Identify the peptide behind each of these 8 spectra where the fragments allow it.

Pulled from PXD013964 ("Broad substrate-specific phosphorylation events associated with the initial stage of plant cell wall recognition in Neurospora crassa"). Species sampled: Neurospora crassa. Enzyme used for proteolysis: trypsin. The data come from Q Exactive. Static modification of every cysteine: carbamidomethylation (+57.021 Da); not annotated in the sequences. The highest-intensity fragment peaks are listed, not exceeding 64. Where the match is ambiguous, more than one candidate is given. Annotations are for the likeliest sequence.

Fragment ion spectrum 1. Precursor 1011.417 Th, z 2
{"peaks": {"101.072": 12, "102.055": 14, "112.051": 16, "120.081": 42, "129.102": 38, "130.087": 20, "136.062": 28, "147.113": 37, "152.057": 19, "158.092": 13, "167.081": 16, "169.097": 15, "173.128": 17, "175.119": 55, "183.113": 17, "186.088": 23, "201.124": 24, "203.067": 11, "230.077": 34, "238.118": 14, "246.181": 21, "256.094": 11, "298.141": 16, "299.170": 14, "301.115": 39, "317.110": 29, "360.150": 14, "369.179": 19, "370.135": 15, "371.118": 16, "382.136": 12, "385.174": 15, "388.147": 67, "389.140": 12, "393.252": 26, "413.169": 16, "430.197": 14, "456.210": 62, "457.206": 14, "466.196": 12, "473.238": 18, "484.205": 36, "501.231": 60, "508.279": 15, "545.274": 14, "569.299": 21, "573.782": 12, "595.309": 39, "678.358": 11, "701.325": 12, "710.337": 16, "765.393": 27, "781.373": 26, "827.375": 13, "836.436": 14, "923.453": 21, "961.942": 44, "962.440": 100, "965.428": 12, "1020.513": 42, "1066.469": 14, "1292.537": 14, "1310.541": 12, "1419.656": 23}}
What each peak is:
  147.113 y1 +K
  246.181 y2 +V
  393.252 y3 +F
  508.279 y4 +D
  595.309 y5 +S
  710.337 y6 +D
  781.373 y7 +A
  201.124 b2 +LS
  430.197 b4 +DN
  501.231 b5 +A
  129.102 y1-H2O
  130.087 y1-NH3
  965.428 y9-H3PO4
  1066.469 y10-H3PO4
  1310.541 y12-H3PO4
  183.113 b2-H2O
  298.141 b3-H2O
  413.169 b4-NH3
  484.205 b5-NH3
  173.128 a2
  473.238 a5
  299.170 internal NAI
  301.115 internal DNA
  317.110 internal SDN
  388.147 internal SDNA
  102.055 imm(E)
  120.081 imm(F)
Candidates:
* LSDNAIDETS[Phospho]DADSDFVK, probability 0.80
* LSDNAIDET[Phospho]SDADSDFVK, probability 0.20

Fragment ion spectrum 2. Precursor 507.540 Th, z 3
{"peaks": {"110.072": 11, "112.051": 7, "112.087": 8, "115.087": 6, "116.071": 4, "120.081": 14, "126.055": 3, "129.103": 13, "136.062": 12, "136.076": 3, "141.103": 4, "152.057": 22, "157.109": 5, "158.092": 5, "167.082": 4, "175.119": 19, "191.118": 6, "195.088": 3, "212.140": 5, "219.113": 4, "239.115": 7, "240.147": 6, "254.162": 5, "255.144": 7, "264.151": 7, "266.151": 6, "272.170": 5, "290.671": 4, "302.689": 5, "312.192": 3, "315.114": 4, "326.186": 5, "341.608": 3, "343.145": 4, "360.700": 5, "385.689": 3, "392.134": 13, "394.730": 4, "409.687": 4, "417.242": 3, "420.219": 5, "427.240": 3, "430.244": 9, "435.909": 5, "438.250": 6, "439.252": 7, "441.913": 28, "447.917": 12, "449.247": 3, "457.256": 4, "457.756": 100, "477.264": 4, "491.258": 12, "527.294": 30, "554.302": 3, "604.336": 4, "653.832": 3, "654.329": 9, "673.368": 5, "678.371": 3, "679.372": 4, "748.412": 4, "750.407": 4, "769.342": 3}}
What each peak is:
  175.119 y1 +R
  272.170 y2 +P
  430.244 y4 +GT
  527.294 y5 +P
  264.151 y5(2+)
  239.115 b2 +TH
  157.109 y1-H2O
  158.092 y1-NH3
  254.162 y2-H2O
  255.144 y2-NH3
  392.134 b7-H3PO4(2+)
  110.072 imm(H)
  112.087 imm(R-NH3)
Candidates:
* THS[Phospho]NHGS[Phospho]IPGTPR, probability 0.80
* T[Phospho]HSNHGS[Phospho]IPGTPR, probability 0.10

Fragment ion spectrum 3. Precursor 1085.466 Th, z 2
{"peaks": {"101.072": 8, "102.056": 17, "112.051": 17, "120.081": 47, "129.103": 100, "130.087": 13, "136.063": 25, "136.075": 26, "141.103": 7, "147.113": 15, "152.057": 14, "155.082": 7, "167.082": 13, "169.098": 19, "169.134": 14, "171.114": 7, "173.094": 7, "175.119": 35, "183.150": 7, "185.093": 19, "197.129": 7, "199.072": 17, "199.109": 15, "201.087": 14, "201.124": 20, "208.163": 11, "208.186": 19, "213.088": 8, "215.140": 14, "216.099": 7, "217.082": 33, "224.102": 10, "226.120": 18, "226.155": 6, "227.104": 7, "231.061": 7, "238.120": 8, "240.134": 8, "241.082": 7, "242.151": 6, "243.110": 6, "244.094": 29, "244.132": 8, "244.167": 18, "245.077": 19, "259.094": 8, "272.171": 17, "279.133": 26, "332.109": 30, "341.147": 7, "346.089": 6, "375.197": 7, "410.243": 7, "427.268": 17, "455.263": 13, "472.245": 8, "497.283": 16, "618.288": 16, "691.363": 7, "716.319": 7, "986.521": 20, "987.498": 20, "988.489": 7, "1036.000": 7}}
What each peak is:
  147.113 y1 +K
  375.197 y3 +NN
  618.288 y5 +DQ
  472.245 b4
  716.319 b6 +DE
  129.103 y1-H2O
  130.087 y1-NH3
  244.132 y2-NH3
  201.124 a2
  101.072 imm(Q)
  102.056 imm(E)
Candidates:
* DIKDDEDLS[Phospho]ELAQDQNNK, probability 0.90

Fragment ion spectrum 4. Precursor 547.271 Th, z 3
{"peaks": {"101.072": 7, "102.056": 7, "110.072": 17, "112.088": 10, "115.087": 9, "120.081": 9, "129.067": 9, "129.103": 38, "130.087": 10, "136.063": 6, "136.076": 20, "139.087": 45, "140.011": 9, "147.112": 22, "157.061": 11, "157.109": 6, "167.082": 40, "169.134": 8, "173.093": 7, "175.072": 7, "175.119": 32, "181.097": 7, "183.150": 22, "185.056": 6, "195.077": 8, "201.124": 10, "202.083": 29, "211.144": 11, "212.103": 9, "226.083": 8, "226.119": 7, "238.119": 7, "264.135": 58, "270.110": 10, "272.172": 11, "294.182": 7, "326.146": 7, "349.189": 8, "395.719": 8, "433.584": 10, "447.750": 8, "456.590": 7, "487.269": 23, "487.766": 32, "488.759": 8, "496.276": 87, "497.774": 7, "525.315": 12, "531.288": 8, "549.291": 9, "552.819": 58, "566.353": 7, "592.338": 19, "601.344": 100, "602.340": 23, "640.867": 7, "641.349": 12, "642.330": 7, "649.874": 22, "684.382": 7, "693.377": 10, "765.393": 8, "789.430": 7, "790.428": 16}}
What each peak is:
  175.119 y1 +R
  272.172 y2 +P
  447.750 y8(2+)
  496.276 y9(2+) +P
  552.819 y10(2+) +L
  601.344 y11(2+) +P
  649.874 y12(2+) +P
  433.584 y12(3+)
  175.072 b2 +SS
  157.109 y1-H2O
  264.135 y5-NH3(2+)
  487.269 y9-H2O(2+)
  487.766 y9-NH3(2+)
  592.338 y11-H2O(2+)
  640.867 y12-H2O(2+)
  684.382 y13-H3PO4(2+)
  157.061 b2-H2O
  183.150 internal PL-CO
  211.144 internal PL
  226.119 internal PQ
  101.072 imm(Q)
  112.088 imm(R-NH3)
Candidates:
* SSS[Phospho]PPLPPRPQSGPR, probability 0.95

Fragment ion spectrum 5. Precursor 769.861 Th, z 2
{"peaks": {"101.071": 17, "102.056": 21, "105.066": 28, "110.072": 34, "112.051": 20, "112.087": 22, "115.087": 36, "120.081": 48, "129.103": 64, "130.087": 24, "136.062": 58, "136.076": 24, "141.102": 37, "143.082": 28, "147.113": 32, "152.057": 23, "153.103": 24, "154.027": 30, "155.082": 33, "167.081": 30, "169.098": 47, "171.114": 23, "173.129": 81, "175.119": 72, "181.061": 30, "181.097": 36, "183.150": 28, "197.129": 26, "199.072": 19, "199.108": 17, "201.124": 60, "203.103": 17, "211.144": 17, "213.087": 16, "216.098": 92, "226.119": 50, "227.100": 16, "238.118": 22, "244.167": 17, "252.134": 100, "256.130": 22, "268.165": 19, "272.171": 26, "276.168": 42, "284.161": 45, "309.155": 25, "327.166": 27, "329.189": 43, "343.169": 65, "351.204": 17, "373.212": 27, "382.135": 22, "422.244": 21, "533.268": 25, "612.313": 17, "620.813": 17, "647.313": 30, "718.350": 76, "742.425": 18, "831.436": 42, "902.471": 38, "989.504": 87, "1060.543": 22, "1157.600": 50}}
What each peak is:
  175.119 y1 +R
  276.168 y2 +T
  533.268 y5 +GAE
  647.313 y6 +N
  718.350 y7 +A
  831.436 y8 +I
  902.471 y9 +A
  989.504 y10 +S
  1060.543 y11 +A
  1157.600 y12 +P
  201.124 b2 +SL
  382.135 b3 +T[Phospho]
  620.813 y13-H3PO4(2+)
  284.161 b3-H3PO4
  173.129 a2
  238.118 internal PAS-H2O
  256.130 internal PAS
  327.166 internal PASA
  102.056 imm(E)
  112.087 imm(R-NH3)
Candidates:
* SLT[Phospho]PASAIANGAETR, probability 0.98

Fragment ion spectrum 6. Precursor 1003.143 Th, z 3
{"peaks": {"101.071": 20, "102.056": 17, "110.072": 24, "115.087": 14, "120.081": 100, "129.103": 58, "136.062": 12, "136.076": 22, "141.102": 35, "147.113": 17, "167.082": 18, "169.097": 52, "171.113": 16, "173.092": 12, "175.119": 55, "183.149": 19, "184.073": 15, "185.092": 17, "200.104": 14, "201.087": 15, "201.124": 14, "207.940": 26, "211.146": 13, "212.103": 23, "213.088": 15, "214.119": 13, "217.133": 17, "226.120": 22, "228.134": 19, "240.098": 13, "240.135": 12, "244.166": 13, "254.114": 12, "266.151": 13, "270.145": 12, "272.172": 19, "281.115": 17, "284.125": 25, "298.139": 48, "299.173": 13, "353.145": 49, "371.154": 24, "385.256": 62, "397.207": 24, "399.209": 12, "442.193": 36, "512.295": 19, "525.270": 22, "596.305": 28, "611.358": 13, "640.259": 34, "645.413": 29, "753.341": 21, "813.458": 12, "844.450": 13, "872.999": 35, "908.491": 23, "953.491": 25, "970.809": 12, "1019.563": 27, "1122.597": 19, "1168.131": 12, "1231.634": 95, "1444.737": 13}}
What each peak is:
  175.119 y1 +R
  385.256 y3 +PL
  645.413 y5 +FI
  1231.634 y11
  1444.737 y13 +NV
  201.087 b2 +[Acetyl]-AS
  844.450 y7-NH3
  284.125 b3-H3PO4
  371.154 b4-H3PO4
  442.193 b5-H3PO4
  173.092 a2
  298.139 internal PAE
  299.173 internal VQA
  397.207 internal DIPA
  525.270 internal PAEVQ
  596.305 internal PAEVQA
  101.071 imm(Q)
  102.056 imm(E)
  120.081 imm(F)
Candidates:
* [Acetyl]-AST[Phospho]SATDIPAEVQAVNVPDGTTDFIPLR, probability 0.35
* [Acetyl]-ASTS[Phospho]ATDIPAEVQAVNVPDGTTDFIPLR, probability 0.35
* [Acetyl]-AS[Phospho]TSATDIPAEVQAVNVPDGTTDFIPLR, probability 0.10
* [Acetyl]-ASTSAT[Phospho]DIPAEVQAVNVPDGTTDFIPLR, probability 0.05

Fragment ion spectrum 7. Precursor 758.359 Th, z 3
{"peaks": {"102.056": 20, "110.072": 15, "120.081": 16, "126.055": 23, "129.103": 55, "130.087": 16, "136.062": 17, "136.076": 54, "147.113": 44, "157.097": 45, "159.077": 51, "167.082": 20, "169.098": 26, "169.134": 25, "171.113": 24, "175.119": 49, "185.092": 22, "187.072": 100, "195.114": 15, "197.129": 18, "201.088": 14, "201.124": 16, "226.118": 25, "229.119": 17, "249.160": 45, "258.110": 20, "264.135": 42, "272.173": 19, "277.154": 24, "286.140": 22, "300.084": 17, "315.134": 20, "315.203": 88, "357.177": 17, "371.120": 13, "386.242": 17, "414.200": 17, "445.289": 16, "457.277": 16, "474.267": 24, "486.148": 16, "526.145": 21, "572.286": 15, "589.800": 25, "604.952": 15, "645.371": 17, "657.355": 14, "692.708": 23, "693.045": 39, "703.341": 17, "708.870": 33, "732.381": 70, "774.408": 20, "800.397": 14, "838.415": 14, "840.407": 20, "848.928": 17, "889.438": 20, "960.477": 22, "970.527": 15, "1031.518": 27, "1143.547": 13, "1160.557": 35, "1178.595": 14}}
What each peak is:
  175.119 y1 +R
  272.173 y2 +P
  474.267 y4 +TT
  703.341 y6 +ND
  840.407 y7 +H
  1178.595 y10 +PQL
  589.800 y10(2+)
  277.154 b2 +IY
  1031.518 y19-H3PO4(2+)
  249.160 a2
  110.072 imm(H)
  136.076 imm(Y)
Candidates:
* IYSPPPVSSS[Phospho]PQLHNDTTPR, probability 0.35
* IYS[Phospho]PPPVSSSPQLHNDTTPR, probability 0.25
* IYSPPPVSS[Phospho]SPQLHNDTTPR, probability 0.15
* IYSPPPVS[Phospho]SSPQLHNDTTPR, probability 0.10

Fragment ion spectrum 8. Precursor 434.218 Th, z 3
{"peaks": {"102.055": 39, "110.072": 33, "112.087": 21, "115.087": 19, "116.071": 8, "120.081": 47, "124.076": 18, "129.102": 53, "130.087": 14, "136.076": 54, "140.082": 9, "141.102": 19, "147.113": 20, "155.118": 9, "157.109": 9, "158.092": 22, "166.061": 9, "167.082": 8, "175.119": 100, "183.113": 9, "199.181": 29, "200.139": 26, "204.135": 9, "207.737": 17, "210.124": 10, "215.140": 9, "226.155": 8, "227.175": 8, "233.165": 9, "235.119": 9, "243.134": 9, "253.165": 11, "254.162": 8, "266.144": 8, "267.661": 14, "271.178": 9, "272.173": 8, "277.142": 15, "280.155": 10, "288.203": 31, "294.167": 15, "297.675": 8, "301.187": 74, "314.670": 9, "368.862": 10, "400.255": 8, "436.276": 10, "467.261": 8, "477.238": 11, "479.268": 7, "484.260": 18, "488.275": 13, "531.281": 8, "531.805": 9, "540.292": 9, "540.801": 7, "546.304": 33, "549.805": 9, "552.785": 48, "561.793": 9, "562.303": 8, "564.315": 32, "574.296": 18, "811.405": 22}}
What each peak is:
  175.119 y1 +R
  280.155 y4(2+) +QQQ
  129.102 b2(2+) +KK
  157.109 y1-H2O
  158.092 y1-NH3
  102.055 imm(E)
  112.087 imm(R-NH3)
  136.076 imm(Y)
Candidates:
* KKY[Phospho]IEQQQR, probability 0.90